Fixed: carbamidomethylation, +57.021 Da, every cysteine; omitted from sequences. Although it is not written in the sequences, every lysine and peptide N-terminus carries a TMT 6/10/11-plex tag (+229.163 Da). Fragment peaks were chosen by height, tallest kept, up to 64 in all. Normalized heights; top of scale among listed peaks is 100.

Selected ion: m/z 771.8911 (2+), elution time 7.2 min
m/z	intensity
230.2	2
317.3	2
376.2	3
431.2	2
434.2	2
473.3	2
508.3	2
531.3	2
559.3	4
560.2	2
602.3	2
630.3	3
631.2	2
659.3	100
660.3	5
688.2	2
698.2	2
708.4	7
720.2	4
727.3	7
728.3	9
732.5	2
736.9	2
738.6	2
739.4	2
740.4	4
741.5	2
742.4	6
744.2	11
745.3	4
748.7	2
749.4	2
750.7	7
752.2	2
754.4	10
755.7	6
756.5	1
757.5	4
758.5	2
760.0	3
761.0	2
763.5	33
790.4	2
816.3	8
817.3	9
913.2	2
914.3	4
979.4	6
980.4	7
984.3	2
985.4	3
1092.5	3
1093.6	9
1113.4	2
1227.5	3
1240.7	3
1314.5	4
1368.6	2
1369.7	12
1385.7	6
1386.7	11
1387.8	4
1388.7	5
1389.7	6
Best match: SNQAGEYIFER
Confidence: 90%
Calculated monoisotopic mass: 1541.7677 Da | Precursor error: -0.0 ppm | Matched intensity: 37% | Cleavages seen: 7 of 10 | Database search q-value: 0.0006 | Source protein: Methylmalonate-semialdehyde/malonate-semialdehyde dehydrogenase [acylating], mitochondrial (Aldh6a1, Q9EQ20) | Residues: 262-272 | Taxon: Mus musculus | Measured neutral mass: 1541.768 Da | Termini: one end was not made by the enzyme
Interpreted peaks: b(2) = 431.2, a(3) = 531.3, b(3) = 559.3, b(3) isotope = 560.2, b(4) = 630.3, a(5) = 659.3, y(5) = 727.3, b(6) = 816.3, b(7) = 979.4, y(8) = 984.3, b(8) = 1092.5, b(10) = 1368.6

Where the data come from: Species sampled: Mus musculus. Liver proteomes from male and female mice of 58 Collaborative Cross inbred strains were profiled to study genetic and sex regulation of protein abundance and map protein QTLs. Samples were multiplexed in twelve TMT11plex sets with a pooled reference channel, each fractionated before LC-MS/MS. Conditions of this sample: material: liver; strain: Collaborative Cross inbred strains (mixed); mixed: 10 Collaborative Cross mice of both sexes plus pooled reference channel. Proteins were cut into peptides with trypsin. Precursors were fragmented using CID; instrument: Orbitrap Fusion Lumos. Fragment tolerance: 0.5 m/z.